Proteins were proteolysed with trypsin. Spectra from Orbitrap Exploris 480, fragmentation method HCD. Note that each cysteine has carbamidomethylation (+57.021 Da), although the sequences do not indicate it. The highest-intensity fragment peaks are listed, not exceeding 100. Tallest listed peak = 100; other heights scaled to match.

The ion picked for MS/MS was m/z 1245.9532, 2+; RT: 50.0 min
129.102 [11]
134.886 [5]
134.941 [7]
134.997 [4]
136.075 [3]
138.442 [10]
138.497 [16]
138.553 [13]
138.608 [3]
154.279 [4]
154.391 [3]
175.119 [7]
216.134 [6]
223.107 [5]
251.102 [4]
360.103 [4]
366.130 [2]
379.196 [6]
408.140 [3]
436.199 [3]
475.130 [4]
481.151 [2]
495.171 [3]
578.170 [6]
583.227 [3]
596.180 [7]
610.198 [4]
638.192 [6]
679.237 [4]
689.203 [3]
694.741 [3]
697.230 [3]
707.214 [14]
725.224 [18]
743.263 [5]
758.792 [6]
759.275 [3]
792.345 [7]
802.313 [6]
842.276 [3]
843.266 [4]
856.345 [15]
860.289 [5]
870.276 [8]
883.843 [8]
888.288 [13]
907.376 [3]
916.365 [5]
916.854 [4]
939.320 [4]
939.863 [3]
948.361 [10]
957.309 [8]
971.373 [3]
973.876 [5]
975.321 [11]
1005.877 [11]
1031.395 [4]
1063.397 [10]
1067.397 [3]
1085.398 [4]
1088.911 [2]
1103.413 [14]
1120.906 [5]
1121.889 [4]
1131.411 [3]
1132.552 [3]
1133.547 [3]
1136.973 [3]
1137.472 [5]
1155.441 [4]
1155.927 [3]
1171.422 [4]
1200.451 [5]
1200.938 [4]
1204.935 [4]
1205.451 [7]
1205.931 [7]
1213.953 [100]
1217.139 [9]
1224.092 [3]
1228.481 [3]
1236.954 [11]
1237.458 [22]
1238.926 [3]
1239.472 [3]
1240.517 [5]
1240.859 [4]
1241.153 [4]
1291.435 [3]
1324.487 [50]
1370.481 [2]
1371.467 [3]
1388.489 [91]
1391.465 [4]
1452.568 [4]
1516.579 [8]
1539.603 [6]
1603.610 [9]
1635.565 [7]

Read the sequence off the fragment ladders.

Neutral mass 2489.892 Da (precursor m/z 1245.9532, 2+).

The y series is read from the C-terminus and starts from water plus a proton (19.018):
y1 175.119: +156.101 = R
y3 436.199: +261.080 = a gap, perhaps C(+57.02) + T, or M(+15.99) + N
y4 583.227: +147.028 = M(+15.99)
y5 743.263: +160.036 = C(+57.02)
y6 856.345: +113.082 = L/I
y7 971.373: +115.028 = D
y8 1131.411: +160.038 = C(+57.02)
y9 1291.435: +160.024 = C(+57.02)
y10 1388.489: +97.054 = P
y11 1516.579: +128.090 = K
y12 1603.610: +87.031 = S
Whole peptide (MH+) minus the last y ion: 887.29 = an unassigned stretch

b series, N-terminal residue first, counted from a proton (1.007):
b2 251.102: +250.095 = a gap, perhaps S + Y
b3 366.130: +115.028 = D
b4 481.151: +115.021 = D
b5 596.180: +115.029 = D
b6 725.224: +129.044 = E
b7 888.288: +163.064 = Y
b8 975.321: +87.033 = S
b9 1103.413: +128.092 = K
b? 1635.565: +532.152 = an unassigned stretch

So far the sequence reads [250.095 Da]DDDEYSKPCCDLCM[Oxidation][261.080 Da]R, with masses in place of the unread parts. Mass does not tell L from I, so L stands for either.

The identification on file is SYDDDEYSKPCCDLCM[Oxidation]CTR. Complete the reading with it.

The gap of 250.095 is SY, calculated 250.095.
The gap of 261.080 is C[Carbamidomethyl]T, calculated 261.078.
Peptide mass: 2489.890 Da (calculated).

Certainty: 99%
Identified fragments:
- 175.119: y1
- 436.199: y3
- 583.227: y4
- 743.263: y5
- 856.345: y6
- 971.373: y7
- 1131.411: y8
- 1291.435: y9
- 1388.489: y10
- 694.741: y10²⁺
- 1516.579: y11
- 758.792: y11²⁺
- 1603.610: y12
- 802.313: y12²⁺
- 883.843: y13²⁺
- 948.361: y14²⁺
- 1005.877: y15²⁺
- 1063.397: y16²⁺
- 1120.906: y17²⁺
- 251.102: b2
- 366.130: b3
- 481.151: b4
- 596.180: b5
- 725.224: b6
- 888.288: b7
- 975.321: b8
- 1103.413: b9
- 1635.565: b13
- 792.345: y6-CH4SO
- 907.376: y7-CH4SO
- 1324.487: y10-CH4SO
- 1370.481: y10-H2O
- 1371.467: y10-NH3
- 916.365: y14-CH4SO²⁺
- 973.876: y15-CH4SO²⁺
- 1031.395: y16-CH4SO²⁺
- 1088.911: y17-CH4SO²⁺
- 578.170: b5-H2O
- 707.214: b6-H2O
- 870.276: b7-H2O
- 957.309: b8-H2O
- 1085.398: b9-H2O
- 223.107: a2
- 697.230: a6
- 860.289: a7
- 1213.953: precursor-CH4SO²⁺
- 1236.954: precursor-H2O²⁺
- 216.134: int SK
- 360.103: int DDE
- 379.196: int YSK
- 408.140: int DEY
- 475.130: int DDDE
- 495.171: int DEYS
- 136.075: Imm-Y
- 1237.458: precursor-H2O²⁺+i